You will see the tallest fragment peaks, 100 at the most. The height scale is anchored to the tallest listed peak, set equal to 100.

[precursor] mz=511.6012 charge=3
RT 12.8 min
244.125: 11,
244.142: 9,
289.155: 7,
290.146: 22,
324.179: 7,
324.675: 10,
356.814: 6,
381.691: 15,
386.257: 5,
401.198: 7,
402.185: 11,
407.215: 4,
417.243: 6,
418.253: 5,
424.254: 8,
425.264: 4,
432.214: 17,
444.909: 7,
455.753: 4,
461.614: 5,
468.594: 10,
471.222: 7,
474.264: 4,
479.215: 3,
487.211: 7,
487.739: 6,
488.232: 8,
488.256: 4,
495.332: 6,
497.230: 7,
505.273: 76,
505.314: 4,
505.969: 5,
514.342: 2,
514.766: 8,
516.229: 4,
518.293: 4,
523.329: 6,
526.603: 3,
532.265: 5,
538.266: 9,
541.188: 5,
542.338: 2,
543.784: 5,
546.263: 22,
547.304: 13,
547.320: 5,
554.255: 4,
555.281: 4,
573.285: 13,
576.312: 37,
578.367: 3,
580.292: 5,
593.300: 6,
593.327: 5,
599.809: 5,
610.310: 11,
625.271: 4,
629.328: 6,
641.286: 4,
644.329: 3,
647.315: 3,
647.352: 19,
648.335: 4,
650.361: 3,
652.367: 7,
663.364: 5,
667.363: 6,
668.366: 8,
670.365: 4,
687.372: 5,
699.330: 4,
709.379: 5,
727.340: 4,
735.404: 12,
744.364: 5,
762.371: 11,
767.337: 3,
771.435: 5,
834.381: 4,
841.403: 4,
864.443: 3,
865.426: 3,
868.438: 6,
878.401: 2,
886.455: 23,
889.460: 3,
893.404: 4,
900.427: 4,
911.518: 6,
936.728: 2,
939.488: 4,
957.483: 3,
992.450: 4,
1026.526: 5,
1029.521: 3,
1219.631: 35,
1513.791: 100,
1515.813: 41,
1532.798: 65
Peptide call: EALKVETDAASKDR [secure]
Formula: C63H109N19O25; Calculated monoisotopic mass: 1531.7842 Da; Error: -1.6 ppm; Share of listed intensity explained: 47%; Backbone bonds with an ion: 10 of 13; Source protein: Chaperone protein ClpB (clpB, Q57B27); Protein's organism: Brucella abortus; Measured neutral mass: 1531.782 Da; Residues the ladder does not order: E1-A2, S11-K12, D13-R14
Peak labels: y2 290.15; y6^2 324.18; y7^2 381.69; y11^3 407.22; b4-18 424.25; y8^2 432.21; y12^3 444.91; y9-18^2 487.74; y9-17^2 488.23; y4 505.27; b10^2 514.77; b5-18 523.33; y10^2 546.26; y5 576.31; y11^2 610.31; y6-18 629.33; y6 647.35; b6-18 652.37; b6 670.37; y7-18 744.36; y7 762.37; b7 771.44; b8-18 868.44; b8 886.46; b9-18 939.49; b9 957.48; y9 992.45; y11 1219.63; parent 1532.80

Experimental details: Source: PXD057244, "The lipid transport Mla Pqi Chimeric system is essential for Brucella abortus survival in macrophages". The sample was taken from Brucella abortus. Conditions of this sample: material: cell lysate; extract: Strep-tag affinity pull-down of MpcA (MagStrep XT beads). Peptides were generated by digestion with trypsin. The mass spectrometer was timsTOF Pro.